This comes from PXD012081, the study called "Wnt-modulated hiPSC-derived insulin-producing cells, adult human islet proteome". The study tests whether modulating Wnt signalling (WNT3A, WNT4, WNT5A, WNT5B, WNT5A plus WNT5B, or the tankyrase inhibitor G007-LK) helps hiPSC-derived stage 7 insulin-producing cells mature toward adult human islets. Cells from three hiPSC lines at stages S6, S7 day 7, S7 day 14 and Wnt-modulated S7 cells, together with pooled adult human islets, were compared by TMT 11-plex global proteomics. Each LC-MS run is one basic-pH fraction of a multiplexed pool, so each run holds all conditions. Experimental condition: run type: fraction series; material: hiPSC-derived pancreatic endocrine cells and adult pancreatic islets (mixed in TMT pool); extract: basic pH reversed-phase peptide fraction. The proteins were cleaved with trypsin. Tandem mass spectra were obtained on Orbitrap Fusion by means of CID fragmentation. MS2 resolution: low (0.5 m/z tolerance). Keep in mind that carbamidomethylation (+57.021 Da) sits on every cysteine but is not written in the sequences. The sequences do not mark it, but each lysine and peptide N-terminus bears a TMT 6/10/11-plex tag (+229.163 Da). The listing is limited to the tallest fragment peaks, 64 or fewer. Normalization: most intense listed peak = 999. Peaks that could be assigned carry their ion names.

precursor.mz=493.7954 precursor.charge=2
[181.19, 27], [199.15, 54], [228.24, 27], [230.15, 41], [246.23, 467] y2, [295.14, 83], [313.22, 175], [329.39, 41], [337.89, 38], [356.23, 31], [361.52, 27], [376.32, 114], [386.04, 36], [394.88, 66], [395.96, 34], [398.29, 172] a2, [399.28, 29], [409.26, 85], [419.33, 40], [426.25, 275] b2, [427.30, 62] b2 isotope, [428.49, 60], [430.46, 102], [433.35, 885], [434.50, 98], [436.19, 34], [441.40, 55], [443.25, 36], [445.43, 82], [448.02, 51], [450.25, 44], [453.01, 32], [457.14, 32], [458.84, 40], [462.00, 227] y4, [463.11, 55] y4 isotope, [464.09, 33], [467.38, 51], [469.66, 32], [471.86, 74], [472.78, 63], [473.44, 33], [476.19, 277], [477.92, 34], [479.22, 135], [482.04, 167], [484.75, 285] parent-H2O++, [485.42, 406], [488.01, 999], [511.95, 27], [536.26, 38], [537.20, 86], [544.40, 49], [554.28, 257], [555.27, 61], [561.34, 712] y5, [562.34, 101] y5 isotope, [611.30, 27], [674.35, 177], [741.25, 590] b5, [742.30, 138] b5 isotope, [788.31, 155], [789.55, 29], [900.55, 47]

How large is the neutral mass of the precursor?
With 1.00728 as the proton mass, (m/z − 1.00728) × 2 = 985.576 Da.

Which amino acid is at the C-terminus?
R = arginine.

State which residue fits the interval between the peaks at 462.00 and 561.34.
gap=99.34; residue=valine (V); residue mass=99.07

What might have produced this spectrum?
1) VPVTDAR (high)

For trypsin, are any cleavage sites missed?
No missed cleavages.